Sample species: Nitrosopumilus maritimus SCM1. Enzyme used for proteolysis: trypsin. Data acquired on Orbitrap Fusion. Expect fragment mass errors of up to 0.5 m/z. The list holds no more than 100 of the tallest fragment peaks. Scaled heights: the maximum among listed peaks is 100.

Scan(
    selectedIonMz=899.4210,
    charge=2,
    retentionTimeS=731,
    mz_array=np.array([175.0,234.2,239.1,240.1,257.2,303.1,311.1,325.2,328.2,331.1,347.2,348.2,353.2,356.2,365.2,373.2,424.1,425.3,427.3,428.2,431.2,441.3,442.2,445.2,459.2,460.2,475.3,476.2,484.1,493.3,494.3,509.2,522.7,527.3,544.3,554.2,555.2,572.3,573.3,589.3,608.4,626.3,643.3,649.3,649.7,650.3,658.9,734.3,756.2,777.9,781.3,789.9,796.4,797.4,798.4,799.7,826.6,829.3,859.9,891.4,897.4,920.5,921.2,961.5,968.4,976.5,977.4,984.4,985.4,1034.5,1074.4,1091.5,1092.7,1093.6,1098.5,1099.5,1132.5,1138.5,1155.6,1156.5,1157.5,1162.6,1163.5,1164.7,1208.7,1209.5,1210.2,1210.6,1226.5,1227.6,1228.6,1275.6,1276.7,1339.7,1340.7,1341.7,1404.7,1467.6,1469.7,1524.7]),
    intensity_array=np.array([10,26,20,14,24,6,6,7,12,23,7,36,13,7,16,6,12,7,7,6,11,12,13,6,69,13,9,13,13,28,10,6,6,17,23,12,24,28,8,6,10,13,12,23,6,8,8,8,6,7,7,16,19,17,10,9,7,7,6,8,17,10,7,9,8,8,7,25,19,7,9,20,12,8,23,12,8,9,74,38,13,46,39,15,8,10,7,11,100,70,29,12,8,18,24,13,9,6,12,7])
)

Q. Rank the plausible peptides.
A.
1. MAQQIAGNSTM[+15.9949]GVQMSK (very strong)

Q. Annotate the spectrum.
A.
175.0  a2
234.2  y2
303.1  a3
331.1  b3
347.2  y3-H2O
348.2  y3-NH3
365.2  y3
431.2  a4
442.2  b4-NH3
459.2  b4
460.2  b4 13C
475.3  y4-H2O
476.2  y4-NH3
493.3  y4
494.3  y4 13C
544.3  a5
554.2  b5-H2O
555.2  b5-NH3
572.3  b5
573.3  b5 13C
626.3  b6-NH3
643.3  b6
649.3  y6
734.3  y14(2+)
796.4  y7
897.4  y8
984.4  y9
1098.5  y10
1099.5  y10 13C
1132.5  b11-NH3
1138.5  y11-NH3
1155.6  y11
1156.5  y11 13C
1209.5  y12-NH3
1226.5  y12
1227.6  y12 13C
1339.7  y13
1467.6  y14

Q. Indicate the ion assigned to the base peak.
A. For m/z 1226.5, the assignment is y12: the last 12 residues (AGNSTMGVQMSK), charge 1+.

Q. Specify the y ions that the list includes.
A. y2, y3, y4, y6, y7, y8, y9, y10, y11, y12, y13 and y14.